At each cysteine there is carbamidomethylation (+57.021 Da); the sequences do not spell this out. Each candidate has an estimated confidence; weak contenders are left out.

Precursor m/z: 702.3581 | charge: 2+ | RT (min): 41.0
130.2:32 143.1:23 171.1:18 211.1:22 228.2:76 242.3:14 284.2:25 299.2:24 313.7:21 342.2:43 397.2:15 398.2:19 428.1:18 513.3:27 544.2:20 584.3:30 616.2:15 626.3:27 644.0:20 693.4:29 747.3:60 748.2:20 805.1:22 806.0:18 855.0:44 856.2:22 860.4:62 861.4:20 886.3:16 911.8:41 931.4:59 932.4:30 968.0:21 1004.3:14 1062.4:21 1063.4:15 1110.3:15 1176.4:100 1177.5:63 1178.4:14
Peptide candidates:
1. VQNMALYADVSGK[Label:13C(6)15N(2)] [secure]
PTMs: a heavy SILAC label on K13
Formula: C54[13C]6H98N14[15N]2O20S
Share of listed intensity explained: 62%
From protein: Translocon-associated protein subunit delta (SSR4, A0A8D1G4K6)
Protein's organism: Sus scrofa
Observed mass: 1402.702 Da
Order taken from the database: V1-Q2, S11-K13
Peak identities: 211.1 -> b(2)-NH3+ | 228.2 -> b(2)+ | 299.2 -> y(3)+ | 342.2 -> b(3)+ | 398.2 -> y(4)+ | 513.3 -> y(5)+ | 544.2 -> b(5)+ | 584.3 -> y(6)+ | 693.4 -> p-H2O++ | 747.3 -> y(7)+ | 748.2 -> y(7)+ M+1 | 860.4 -> y(8)+ | 861.4 -> y(8)+ M+1 | 931.4 -> y(9)+ | 932.4 -> y(9)+ M+1 | 1062.4 -> y(10)+ | 1063.4 -> y(10)+ M+1 | 1176.4 -> y(11)+ | 1177.5 -> y(11)+ M+1

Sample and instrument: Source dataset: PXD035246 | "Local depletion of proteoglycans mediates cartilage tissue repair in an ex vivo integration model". Sample: Sus scrofa domesticus. Experimental condition: material: articular cartilage explant; medium: SILAC DMEM with 10% dialyzed FBS, heavy arginine and lysine. Proteolytic enzyme: trypsin. Acquired on Orbitrap Fusion Lumos with HCD. Fragment m/z values are accurate only to about 0.5.